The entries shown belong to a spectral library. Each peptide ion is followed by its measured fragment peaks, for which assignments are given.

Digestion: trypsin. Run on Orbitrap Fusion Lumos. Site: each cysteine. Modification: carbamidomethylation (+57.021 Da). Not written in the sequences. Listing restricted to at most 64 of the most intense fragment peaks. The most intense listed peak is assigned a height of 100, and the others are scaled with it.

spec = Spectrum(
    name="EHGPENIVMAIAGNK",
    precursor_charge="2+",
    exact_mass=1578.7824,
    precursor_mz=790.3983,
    mz_values=[104.053, 110.071, 129.102, 130.086, 147.112, 166.061, 221.103, 226.118, 227.102, 239.113, 244.129, 249.098, 250.078, 261.154, 267.108, 283.139, 284.123, 301.150, 306.119, 318.177, 324.129, 341.144, 389.213, 398.166, 454.229, 483.256, 494.223, 502.299, 511.251, 532.214, 573.335, 593.295, 629.231, 646.254, 664.266, 704.372, 731.351, 741.354, 742.320, 755.375, 759.338, 777.348, 803.442, 812.397, 813.413, 841.391, 858.408, 876.423, 916.528, 989.449, 1007.447, 1007.458, 1012.486, 1013.503, 1030.569, 1060.488, 1061.470, 1078.496, 1191.584, 1256.661, 1313.683, 1450.752, 1544.749, 1561.777],
    intensity_values=[5, 14, 37, 7, 15, 9, 36, 13, 5, 9, 9, 69, 12, 17, 100, 10, 7, 8, 15, 33, 41, 10, 60, 5, 7, 8, 9, 18, 10, 12, 23, 6, 6, 27, 5, 34, 7, 5, 5, 6, 31, 22, 32, 8, 6, 6, 21, 18, 9, 12, 10, 11, 12, 6, 16, 12, 5, 27, 10, 23, 54, 24, 28, 24],
    ion=["imm M", "imm H", "y1-H2O", "y1-NH3", "y1", "", "", "", "int. PE", "a2", "y2-NH3", "b2-H2O", "", "y2", "b2", "", "int. GPE", "y3-NH3", "b3-H2O", "y3", "b3", "int. PEN", "y4", "int. GPEN", "int. PENI", "", "", "y5", "", "b5-H2O", "y6", "", "", "b6-H2O", "b6", "y7", "", "", "", "", "b7-H2O", "b7", "y8", "", "", "", "b8-H2O", "b8", "y9", "b9-H2O", "", "b9", "", "", "y10", "b10-H2O", "b10-NH3", "b10", "b11", "y12", "y13", "y14", "", ""]
)
Est. probability: 99%

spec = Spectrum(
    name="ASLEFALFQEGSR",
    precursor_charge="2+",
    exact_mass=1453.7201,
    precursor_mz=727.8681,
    mz_values=[110.071, 120.081, 129.102, 131.081, 136.075, 147.113, 159.076, 171.111, 173.128, 175.119, 181.097, 191.118, 199.107, 201.123, 215.140, 219.113, 243.134, 249.123, 254.149, 266.161, 272.161, 276.135, 277.117, 280.165, 284.172, 302.149, 312.155, 319.171, 330.164, 332.196, 348.156, 373.212, 383.193, 390.203, 401.206, 427.214, 448.212, 459.225, 461.240, 472.247, 502.270, 503.251, 520.274, 530.260, 548.280, 558.259, 559.251, 576.272, 601.301, 608.330, 619.307, 706.317, 723.339, 836.424, 838.949, 907.462, 942.454, 1036.528, 1054.531, 1079.460, 1112.545, 1165.571, 1183.574, 1296.677],
    intensity_values=[6, 7, 5, 2, 7, 2, 6, 4, 7, 7, 4, 3, 3, 5, 7, 6, 17, 3, 34, 3, 6, 4, 3, 3, 6, 3, 2, 16, 5, 4, 5, 4, 5, 5, 9, 3, 11, 4, 2, 3, 3, 2, 3, 8, 3, 2, 4, 24, 3, 2, 3, 3, 73, 72, 5, 85, 3, 4, 100, 3, 3, 7, 43, 4],
    ion=["", "imm F", "", "a2", "", "", "b2", "", "int. SL-CO", "y1", "", "int. FA-CO", "", "int. SL", "int. LE-CO", "int. FA", "int. LE", "int. EF-CO", "b3-H2O", "", "b3", "int. FQ", "int. EF", "", "", "y3-NH3", "int. SLE-H2O", "y3", "int. SLE", "int. FAL", "int. EFA", "", "b4-H2O", "int. LEF", "b4", "", "y4", "", "int. LEFA", "", "", "", "", "b5-H2O", "", "y5-H2O", "y5-NH3", "y5", "b6-H2O", "", "b6", "y6-NH3", "y6", "y7", "", "y8", "", "y9-H2O", "y9", "", "", "y10-H2O", "y10", ""]
)
Est. probability: 99%